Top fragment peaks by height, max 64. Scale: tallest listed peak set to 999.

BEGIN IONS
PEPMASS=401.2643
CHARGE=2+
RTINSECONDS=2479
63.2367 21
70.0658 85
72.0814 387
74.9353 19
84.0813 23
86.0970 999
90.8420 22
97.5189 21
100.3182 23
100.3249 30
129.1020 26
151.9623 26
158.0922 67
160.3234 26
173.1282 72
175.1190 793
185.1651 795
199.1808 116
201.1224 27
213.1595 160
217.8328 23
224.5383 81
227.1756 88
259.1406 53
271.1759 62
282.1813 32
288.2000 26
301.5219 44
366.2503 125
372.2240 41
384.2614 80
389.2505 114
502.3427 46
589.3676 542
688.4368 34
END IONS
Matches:
1. LVSLLTR, probability 99%
Modified residues: none | Share of listed intensity explained: 84% | Taxon: Streptomyces peucetius | Order taken from the database: S3-L4, L5-T6
Peak assignments: 72.0814: immonium V | 86.0970: immonium L/I | 158.0922: y1-NH3 | 173.1282: int(SL-CO) | 175.1190: y1 | 185.1651: a2 | 199.1808: int(LL-CO) | 201.1224: int(SL) | 213.1595: b2 | 227.1756: int(LL) | 259.1406: y2-NH3 | 282.1813: b3-H2O | 372.2240: y3-NH3 | 389.2505: y3 | 589.3676: y5 | 688.4368: y6

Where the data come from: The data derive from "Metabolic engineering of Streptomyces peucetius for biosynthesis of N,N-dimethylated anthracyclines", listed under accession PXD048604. The sample was sourced from Streptomyces peucetius subsp. caesius. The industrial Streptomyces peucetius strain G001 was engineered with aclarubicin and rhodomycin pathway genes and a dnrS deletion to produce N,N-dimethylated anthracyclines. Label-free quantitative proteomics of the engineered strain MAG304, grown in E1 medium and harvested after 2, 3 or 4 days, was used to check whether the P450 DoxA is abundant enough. Digestion was done with trypsin. Fragmentation by HCD; spectra measured on Q Exactive HF.